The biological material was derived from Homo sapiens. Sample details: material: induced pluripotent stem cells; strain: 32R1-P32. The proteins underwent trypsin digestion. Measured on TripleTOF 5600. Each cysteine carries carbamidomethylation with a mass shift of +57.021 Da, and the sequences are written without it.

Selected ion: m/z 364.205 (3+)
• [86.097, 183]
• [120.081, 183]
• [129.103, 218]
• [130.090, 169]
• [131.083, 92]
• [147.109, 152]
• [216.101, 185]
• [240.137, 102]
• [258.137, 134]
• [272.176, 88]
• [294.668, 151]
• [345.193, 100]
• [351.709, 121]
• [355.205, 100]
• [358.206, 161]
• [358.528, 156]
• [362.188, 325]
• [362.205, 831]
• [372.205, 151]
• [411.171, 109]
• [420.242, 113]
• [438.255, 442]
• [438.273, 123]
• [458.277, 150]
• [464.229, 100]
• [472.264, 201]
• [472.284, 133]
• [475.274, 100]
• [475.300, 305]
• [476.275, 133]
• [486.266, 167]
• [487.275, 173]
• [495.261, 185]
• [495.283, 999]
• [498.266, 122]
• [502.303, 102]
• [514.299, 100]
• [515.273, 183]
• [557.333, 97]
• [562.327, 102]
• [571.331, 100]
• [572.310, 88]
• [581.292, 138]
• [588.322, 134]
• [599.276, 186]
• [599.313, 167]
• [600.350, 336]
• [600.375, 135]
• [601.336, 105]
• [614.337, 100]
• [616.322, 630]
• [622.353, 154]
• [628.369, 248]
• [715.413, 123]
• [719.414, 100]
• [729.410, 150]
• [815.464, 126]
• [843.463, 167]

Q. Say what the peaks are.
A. 362.205 [y3], 622.353 [y5], 719.414 [y6], 438.255 [y7++], 495.283 [y8++], 216.101 [b2], 372.205 [b3], 616.322 [b5], 729.410 [b6], 129.103 [y1-H2O], 358.206 [prec-H2O+++], 358.528 [prec-NH3+++], 515.273 [NRPF internal], 86.097 [imm. L/I], 120.081 [imm. F]

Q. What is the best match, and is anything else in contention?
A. TNRPFISQK
How sure: 99%

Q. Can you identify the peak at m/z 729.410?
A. m/z 729.410 is identified as b6, representing the first 6 residues (TNRPFI), charge 1+.

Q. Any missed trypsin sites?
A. The peptide contains none.